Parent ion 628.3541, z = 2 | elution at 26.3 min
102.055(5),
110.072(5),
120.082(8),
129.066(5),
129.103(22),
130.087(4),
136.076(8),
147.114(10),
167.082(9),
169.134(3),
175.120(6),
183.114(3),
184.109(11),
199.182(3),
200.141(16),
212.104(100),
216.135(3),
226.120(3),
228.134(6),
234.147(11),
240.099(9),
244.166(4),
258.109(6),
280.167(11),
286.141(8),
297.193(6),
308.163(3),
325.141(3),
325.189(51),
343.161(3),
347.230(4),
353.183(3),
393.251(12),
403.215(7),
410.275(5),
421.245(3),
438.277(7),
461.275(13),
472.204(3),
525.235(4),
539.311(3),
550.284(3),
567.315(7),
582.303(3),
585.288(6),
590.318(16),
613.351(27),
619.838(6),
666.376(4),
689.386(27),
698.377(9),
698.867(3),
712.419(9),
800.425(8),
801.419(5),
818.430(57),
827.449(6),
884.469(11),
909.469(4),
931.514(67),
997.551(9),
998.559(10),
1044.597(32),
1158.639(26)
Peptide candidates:
#1 PNILEVENLSK - 0.99
Theoretical neutral mass: 1254.6820 Da; Intensity explained: 70%; Bonds covered: 10 of 10; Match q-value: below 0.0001; Precursor neutral mass: 1254.694 Da; Order taken from the database: none
Matched peaks: 147.11 [y_1], 234.15 [y_2], 347.23 [y_3], 461.28 [y_4], 590.32 [y_5], 689.39 [y_6], 818.43 [y_7], 931.51 [y_8], 1044.60 [y_9], 1158.64 [y_10], 212.10 [b_2], 325.19 [b_3], 438.28 [b_4], 567.32 [b_5], 909.47 [b_8], 129.10 [y_1-H2O], 130.09 [y_1-NH3], 216.14 [y_2-H2O], 800.43 [y_7-H2O], 308.16 [b_3-NH3], 421.25 [b_4-NH3], 550.28 [b_5-NH3], 184.11 [a_2], 297.19 [a_3], 410.28 [a_4], 619.84 [parent-NH3++], 200.14 [NI-CO internal], 228.13 [NI internal], 343.16 [VEN internal], 472.20 [EVEN internal], 102.06 [Imm-E]

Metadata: The sample originates from Acididesulfobacillus acetoxydans. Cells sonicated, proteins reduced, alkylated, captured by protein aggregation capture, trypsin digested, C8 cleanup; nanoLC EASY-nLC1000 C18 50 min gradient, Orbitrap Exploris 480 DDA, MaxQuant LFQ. Sample details: strain: DSM 29876; material: cells; medium: anoxic basal medium with glycerol and yeast extract; time: mid-exponential phase; treatment: sulfate as electron acceptor (20 mM sulfate). Proteolytic enzyme: trypsin. How were the spectra acquired? On Orbitrap Exploris 480, using HCD.